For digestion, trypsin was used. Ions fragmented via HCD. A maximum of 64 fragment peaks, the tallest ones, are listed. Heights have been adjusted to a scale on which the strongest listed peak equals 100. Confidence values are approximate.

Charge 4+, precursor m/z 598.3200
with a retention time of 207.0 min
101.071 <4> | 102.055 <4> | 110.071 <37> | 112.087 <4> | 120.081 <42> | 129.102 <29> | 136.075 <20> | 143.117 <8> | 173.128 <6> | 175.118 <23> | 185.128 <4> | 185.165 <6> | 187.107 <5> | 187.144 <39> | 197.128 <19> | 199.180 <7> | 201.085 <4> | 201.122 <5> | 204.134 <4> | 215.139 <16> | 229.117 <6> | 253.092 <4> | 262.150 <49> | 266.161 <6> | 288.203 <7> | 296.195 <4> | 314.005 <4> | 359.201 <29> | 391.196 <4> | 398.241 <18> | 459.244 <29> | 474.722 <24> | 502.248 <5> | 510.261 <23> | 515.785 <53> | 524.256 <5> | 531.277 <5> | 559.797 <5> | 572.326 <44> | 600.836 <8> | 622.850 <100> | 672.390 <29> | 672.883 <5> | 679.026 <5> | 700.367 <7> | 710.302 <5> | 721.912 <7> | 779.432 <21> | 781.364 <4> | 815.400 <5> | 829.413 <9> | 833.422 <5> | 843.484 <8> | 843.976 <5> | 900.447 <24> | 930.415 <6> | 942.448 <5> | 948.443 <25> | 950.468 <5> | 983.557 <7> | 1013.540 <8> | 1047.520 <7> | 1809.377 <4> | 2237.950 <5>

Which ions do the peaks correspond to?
{"immonium Q": 101.071, "immonium E": 102.055, "immonium H": 110.071, "immonium R-NH3": 112.087, "internal-VT-CO": 173.128, "y1": 175.118, "internal-LA": 185.128, "internal-TL-CO": 187.144, "a2": 197.128, "internal-AE": 201.085, "internal-VT": 201.122, "internal-TL": 215.139, "internal-LD": 229.117, "internal-DH": 253.092, "y2": 262.150, "internal-HK": 266.161, "y6²⁺": 359.201, "y3": 391.196, "y8²⁺": 459.244, "b8²⁺": 474.722, "y9²⁺": 515.785, "b9²⁺": 524.256, "y10²⁺": 572.326, "y11²⁺": 622.850, "y12²⁺": 672.390, "y6-NH3": 700.367, "y13²⁺": 721.912, "y14²⁺": 779.432, "b7-H2O": 815.400, "y7-NH3": 829.413, "b7": 833.422, "y15²⁺": 843.484, "y8-NH3": 900.447, "b8-H2O": 930.415, "b8": 948.443, "y9-NH3": 1013.540, "b9": 1047.520}

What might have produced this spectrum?
1. [Gln->pyro-Glu]-QLLDDHKDVVTLLAEGLRESR (prob. 0.99)

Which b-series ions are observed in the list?
b7, b8 and b9.

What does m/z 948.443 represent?
m/z 948.443, ion b8, the first 8 residues (QLLDDHKD), charge 1+.

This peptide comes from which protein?
Branched-chain alpha-ketoacid dehydrogenase kinase (BCKDK, O14874), residues 157 to 177.

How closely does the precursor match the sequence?
We calculate m/z 598.3223, so the error is -3.9 ppm.